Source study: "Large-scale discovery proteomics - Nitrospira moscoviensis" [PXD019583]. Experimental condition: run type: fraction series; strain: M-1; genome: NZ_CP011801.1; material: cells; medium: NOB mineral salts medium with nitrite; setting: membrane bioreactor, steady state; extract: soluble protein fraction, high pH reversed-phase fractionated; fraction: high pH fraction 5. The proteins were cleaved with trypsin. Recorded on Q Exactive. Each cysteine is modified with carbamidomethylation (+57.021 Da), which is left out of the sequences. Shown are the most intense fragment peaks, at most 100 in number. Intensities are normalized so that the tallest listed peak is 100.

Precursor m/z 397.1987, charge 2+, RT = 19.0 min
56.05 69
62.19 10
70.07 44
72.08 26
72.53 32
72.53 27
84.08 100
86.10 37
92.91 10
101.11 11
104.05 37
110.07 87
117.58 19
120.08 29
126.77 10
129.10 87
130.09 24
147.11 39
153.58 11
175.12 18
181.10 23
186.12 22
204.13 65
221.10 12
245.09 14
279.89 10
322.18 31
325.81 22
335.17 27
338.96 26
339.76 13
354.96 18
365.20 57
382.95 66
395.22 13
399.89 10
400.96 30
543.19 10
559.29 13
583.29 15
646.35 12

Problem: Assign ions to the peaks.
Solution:
m/z 70.07: immonium P
m/z 84.08: immonium K-NH3
m/z 86.10: immonium L/I
m/z 101.11: immonium K
m/z 104.05: immonium M
m/z 129.10: y1-H2O
m/z 130.09: y1-NH3
m/z 147.11: y1
m/z 181.10: b2-CH4SO
m/z 186.12: y2-H2O
m/z 204.13: y2
m/z 245.09: b2
m/z 335.17: y3
m/z 365.20: parent-CH4SO²⁺
m/z 395.22: b4-CH4SO
m/z 583.29: b6-CH4SO
m/z 646.35: y6

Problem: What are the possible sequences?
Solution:
- M(ox)PTLMGK - 0.99